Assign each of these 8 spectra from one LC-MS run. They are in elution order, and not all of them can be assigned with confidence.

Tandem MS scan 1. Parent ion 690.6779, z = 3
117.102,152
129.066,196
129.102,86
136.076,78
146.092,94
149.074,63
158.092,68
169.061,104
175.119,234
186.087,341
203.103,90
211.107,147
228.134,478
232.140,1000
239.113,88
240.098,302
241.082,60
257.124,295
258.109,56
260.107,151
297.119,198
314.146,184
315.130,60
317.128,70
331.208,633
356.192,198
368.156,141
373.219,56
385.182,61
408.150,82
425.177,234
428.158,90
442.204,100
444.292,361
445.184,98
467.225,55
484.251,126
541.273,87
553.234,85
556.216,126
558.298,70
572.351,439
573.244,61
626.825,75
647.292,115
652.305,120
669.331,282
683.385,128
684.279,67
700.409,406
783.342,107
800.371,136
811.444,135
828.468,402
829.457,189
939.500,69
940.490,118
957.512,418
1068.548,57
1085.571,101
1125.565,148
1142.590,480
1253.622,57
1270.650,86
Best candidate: VQQQGQMQGQQ[+0.9840]QQQIVGR
Confidence in the match: fairly high, 85%
Next best: VQQQGQMQGQQQ[+0.9840]QQIVGR (very low, 10%)
The site of the modification is ambiguous.
Modified residues: deamidation on Q11
Protein: BnaC01g19310D protein (BnaC01g19310D, A0A078GVU3)
Observed mass: 2069.012 Da
Labelled peaks (top candidate):
175.119: y1
232.140: y2
331.208: y3
444.292: y4
572.351: y5
700.409: y6
828.468: y7
957.512: y8
1085.571: y9
1142.590: y10
1270.650: y11
228.134: b2
356.192: b3
484.251: b4
541.273: b5
669.331: b6
800.371: b7
158.092: y1-NH3
683.385: y6-NH3
811.444: y7-NH3
940.490: y8-NH3
1068.548: y9-NH3
1125.565: y10-NH3
1253.622: y11-NH3
211.107: b2-NH3
467.225: b4-NH3
652.305: b6-NH3
783.342: b7-NH3
186.087: int QG
257.124: int QQ
258.109: int QQ[+0.9840]
260.107: int QM
314.146: int QQG
315.130: int GQQ[+0.9840]
317.128: int GQM
385.182: int QQQ
442.204: int QQQG
445.184: int QGQM

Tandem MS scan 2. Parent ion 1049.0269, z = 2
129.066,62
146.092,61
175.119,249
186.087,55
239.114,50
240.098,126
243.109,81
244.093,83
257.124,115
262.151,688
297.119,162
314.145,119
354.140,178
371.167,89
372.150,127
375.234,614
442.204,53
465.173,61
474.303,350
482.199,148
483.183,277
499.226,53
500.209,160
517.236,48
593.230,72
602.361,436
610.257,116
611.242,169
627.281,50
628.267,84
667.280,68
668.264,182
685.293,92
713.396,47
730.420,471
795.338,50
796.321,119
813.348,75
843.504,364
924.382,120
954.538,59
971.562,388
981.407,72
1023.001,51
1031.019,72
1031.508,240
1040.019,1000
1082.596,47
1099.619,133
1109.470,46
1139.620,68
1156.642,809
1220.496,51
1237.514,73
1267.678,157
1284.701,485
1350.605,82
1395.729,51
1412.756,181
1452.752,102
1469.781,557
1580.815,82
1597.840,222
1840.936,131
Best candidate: QQGGQ[+0.9840]QGQQGQQLQQVISR
Confidence in the match: fairly high, 95%
Modified residues: deamidation on Q5
Protein: (rape) hypothetical protein (DARMORV10_A01P18330.1, A0A816XTY0)
Observed mass: 2096.039 Da
Labelled peaks:
175.119: y1
262.151: y2
375.234: y3
474.303: y4
602.361: y5
730.420: y6
843.504: y7
971.562: y8
1099.619: y9
1156.642: y10
1284.701: y11
1412.756: y12
1469.781: y13
1597.840: y14
1840.936: y17
257.124: b2
314.145: b3
371.167: b4
500.209: b5
628.267: b6
685.293: b7
813.348: b8
713.396: y6-NH3
954.538: y8-NH3
1082.596: y9-NH3
1139.620: y10-NH3
1267.678: y11-NH3
1395.729: y12-NH3
1452.752: y13-NH3
1580.815: y14-NH3
239.114: b2-H2O
240.098: b2-NH3
297.119: b3-NH3
354.140: b4-NH3
482.199: b5-H2O
483.183: b5-NH3
610.257: b6-H2O
611.242: b6-NH3
667.280: b7-H2O
668.264: b7-NH3
795.338: b8-H2O
796.321: b8-NH3
924.382: b9-NH3
981.407: b10-NH3
1237.514: b12-NH3
1350.605: b13-NH3
1040.019: precursor-H2O 2+
186.087: int QG
243.109: int QGG
244.093: int GGQ[+0.9840]
372.150: int QGGQ[+0.9840]
442.204: int QGQQ

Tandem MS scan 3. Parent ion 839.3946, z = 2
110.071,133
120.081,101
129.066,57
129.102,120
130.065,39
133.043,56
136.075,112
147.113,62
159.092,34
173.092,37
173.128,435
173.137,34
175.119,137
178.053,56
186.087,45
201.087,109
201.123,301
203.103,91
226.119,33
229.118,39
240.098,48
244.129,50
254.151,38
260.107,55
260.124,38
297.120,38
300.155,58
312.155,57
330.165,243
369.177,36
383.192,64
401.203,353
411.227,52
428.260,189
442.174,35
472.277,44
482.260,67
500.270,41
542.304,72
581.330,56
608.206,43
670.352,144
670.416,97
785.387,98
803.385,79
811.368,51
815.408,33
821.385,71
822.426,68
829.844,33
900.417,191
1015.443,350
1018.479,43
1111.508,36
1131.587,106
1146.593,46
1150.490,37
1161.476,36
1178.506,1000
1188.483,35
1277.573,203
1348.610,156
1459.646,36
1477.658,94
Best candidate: SIEAVYDDDQNPK[+27.9949]R
Confidence in the match: fairly high, 90%
Modified residues: formylation on K13
Observed mass: 1676.775 Da
Labelled peaks:
175.119: y1
428.260: y3
542.304: y4
785.387: y6
900.417: y7
1015.443: y8
1178.506: y9
1277.573: y10
1348.610: y11
1477.658: y12
201.123: b2
330.165: b3
401.203: b4
500.270: b5
1161.476: y9-NH3
1459.646: y12-H2O
312.155: b3-H2O
383.192: b4-H2O
482.260: b5-H2O
173.128: a2
472.277: a5
173.092: int EA-CO
201.087: int EA
254.151: int PK[+27.9949]
300.155: int EAV
136.075: Imm-Y

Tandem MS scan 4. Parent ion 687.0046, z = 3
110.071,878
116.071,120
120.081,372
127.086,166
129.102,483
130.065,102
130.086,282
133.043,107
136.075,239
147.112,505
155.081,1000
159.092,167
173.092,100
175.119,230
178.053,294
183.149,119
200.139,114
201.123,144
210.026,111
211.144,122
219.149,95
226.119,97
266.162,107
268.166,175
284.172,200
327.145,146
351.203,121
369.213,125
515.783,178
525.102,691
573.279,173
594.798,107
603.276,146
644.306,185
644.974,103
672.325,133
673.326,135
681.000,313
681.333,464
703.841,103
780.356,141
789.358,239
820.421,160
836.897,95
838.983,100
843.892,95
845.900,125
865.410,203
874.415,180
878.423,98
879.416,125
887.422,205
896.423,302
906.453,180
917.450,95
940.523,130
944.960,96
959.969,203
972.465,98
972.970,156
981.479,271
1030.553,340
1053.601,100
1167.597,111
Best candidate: PGITLGDTVPNLEVETTHK with a calcium ion in place of two protons (+37.947 Da) (unlocalised)
Confidence in the match: low, 40%
Observed mass: 2057.992 Da
Labelled peaks:
147.112: y1
284.172: y2
1167.597: y10
789.358: y14 2+
845.900: y15 2+
896.423: y16 2+
981.479: y18 2+
155.081: b2
268.166: b3
369.213: b4
129.102: y1-H2O
130.086: y1-NH3
266.162: y2-H2O
780.356: y14-H2O 2+
836.897: y15-H2O 2+
887.422: y16-H2O 2+
972.465: y18-H2O 2+
972.970: y18-NH3 2+
351.203: b4-H2O
127.086: a2
681.000: precursor-H2O 3+
681.333: precursor-NH3 3+
201.123: int TV
110.071: Imm-H

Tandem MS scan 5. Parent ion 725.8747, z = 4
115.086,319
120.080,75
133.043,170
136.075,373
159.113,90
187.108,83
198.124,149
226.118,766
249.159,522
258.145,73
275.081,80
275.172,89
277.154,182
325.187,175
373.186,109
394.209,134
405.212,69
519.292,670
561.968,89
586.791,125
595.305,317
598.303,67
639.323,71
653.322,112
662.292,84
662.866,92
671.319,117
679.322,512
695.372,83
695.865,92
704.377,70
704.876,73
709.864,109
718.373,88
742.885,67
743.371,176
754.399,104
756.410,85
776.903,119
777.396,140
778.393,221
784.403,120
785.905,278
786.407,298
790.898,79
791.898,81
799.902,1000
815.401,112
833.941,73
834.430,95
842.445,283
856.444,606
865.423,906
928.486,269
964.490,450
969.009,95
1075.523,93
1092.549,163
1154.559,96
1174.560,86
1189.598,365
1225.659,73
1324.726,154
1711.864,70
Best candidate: IYQTATHLPK[+72.0211]VC[+57.0215]NIPQVSVC[+57.0215]PFQK
Confidence in the match: low, 55%
Observed mass: 2899.470 Da
Labelled peaks:
275.172: y2
519.292: y4
679.322: y5
778.393: y6
865.423: y7
964.490: y8
1092.549: y9
1189.598: y10
595.305: y10 2+
277.154: b2
405.212: b3
815.401: b7
928.486: b8
1225.659: b10
1324.726: b11
662.866: b11 2+
742.885: b12 2+
799.902: b13 2+
856.444: b14 2+
969.009: b16 2+
258.145: y2-NH3
662.292: y5-NH3
1075.523: y9-NH3
586.791: y10-NH3 2+
790.898: b13-H2O 2+
249.159: a2
159.113: int VS-CO
187.108: int VS
198.124: int PQ-CO
226.118: int PQ
275.081: int C[+57.0215]N
325.187: int NIP
373.186: int PFQ
671.319: int PK[+72.0211]VC[+57.0215]N
784.403: int PK[+72.0211]VC[+57.0215]NI
120.080: Imm-F
133.043: Imm-C(cam)
136.075: Imm-Y

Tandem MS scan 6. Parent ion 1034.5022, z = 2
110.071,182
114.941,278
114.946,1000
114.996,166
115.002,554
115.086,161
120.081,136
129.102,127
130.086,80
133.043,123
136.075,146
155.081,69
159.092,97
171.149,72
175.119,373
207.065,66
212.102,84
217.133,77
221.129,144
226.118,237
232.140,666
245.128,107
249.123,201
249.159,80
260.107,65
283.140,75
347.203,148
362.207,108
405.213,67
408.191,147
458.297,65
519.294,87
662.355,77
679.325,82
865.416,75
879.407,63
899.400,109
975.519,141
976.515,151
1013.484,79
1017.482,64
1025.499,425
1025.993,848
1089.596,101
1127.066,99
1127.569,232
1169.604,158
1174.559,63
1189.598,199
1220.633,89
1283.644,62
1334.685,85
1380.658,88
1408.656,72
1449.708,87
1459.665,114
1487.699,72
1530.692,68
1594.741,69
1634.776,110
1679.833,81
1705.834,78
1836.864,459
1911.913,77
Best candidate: TFLAGQDNMLSNIN[+0.9840]TVATR isolated at M+1
Confidence in the match: medium, 70%
Next best: TFLAGQ[+0.9840]DNMLSNIN[+0.9840]TVATR (very low, 15%)
A deamidated peptide is hard to tell from a heavier isotope of the unmodified one.
Observed mass: 2066.990 Da (M+1 peak)
Labelled peaks (top candidate):
175.119: y1
347.203: y3
662.355: y6
976.515: y9
1089.596: y10
1220.633: y11
1334.685: y12
1449.708: y13
1634.776: y15
1705.834: y16
249.123: b2
362.207: b3
221.129: a2
1025.499: precursor-NH3 2+
120.081: Imm-F
1025.993: precursor-NH3 2+ iso1

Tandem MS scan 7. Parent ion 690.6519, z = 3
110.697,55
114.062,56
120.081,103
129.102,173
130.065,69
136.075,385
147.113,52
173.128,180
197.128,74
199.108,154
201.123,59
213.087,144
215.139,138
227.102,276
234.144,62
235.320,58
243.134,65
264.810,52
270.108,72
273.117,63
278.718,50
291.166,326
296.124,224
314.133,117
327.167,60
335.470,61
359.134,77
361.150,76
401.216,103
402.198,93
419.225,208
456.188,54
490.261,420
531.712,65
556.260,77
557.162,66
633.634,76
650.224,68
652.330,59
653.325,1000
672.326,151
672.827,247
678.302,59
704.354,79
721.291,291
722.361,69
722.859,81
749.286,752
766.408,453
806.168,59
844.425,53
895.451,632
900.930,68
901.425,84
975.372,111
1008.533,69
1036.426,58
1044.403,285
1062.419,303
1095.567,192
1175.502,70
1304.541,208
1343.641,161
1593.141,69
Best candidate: DGPDGWVPESIEIYAQGSK with a sodium ion in place of a proton (+21.982 Da); the site is not settled
Confidence in the match: fairly high, 90%
Observed mass: 2068.934 Da
Labelled peaks:
147.113: y1
234.144: y2
291.166: y3
419.225: y4
490.261: y5
653.325: y6
327.167: y6 2+
766.408: y7
895.451: y8
1008.533: y9
1095.567: y10
1343.641: y12
672.326: y12 2+
900.930: y16 2+
270.108: b3
1062.419: b10
1175.502: b11
1304.541: b12
129.102: y1-H2O
401.216: y4-H2O
402.198: y4-NH3
1044.403: b10-H2O
173.128: int SI-CO
197.128: int VP
201.123: int SI
213.087: int PD
215.139: int IE-CO
243.134: int IE
273.117: int QGS
359.134: int DGW
456.188: int PDGW
136.075: Imm-Y
672.827: y12 2+ iso1
901.425: y16 2+ iso1

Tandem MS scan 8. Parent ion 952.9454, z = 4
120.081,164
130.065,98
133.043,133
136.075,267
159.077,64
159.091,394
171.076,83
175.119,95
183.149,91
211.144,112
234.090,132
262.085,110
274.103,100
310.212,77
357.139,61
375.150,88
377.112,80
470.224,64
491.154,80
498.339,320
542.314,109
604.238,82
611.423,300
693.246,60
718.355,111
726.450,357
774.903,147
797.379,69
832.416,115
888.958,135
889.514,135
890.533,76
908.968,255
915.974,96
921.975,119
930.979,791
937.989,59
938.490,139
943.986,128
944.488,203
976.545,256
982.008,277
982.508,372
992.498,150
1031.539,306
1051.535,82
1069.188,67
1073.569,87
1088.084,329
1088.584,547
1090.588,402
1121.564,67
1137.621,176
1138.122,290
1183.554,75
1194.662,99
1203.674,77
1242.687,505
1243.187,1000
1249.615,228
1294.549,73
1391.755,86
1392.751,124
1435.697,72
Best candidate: C[+57.0215]TDNLDDPSNADVYKPQLGYISTLNSYDLPILR and a calcium ion in place of two protons (+37.947 Da), position not fixed by the fragments
Confidence in the match: low, 40%
Observed mass: 3807.752 Da
Labelled peaks:
175.119: y1
498.339: y4
611.423: y5
726.450: y6
889.514: y7
976.545: y8
1090.588: y9
1203.674: y10
1391.755: y12
992.498: y26 3+
1069.188: y28 3+
262.085: b2
377.112: b3
491.154: b4
604.238: b5
1073.569: y9-NH3
1294.549: b23-H2O 2+
133.043: a1
234.090: a2
136.075: Imm-Y
1392.751: y12 iso1

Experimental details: Recorded for this sample: organism: Brassica napus; material: rapeseed protein isolate; extract: alkaline extraction, acid precipitation, soluble at pH 7.2, ultrafiltration 3 kDa. Protein cleavage by trypsin. The instrument was Orbitrap Exploris 480, and the fragmentation method was HCD.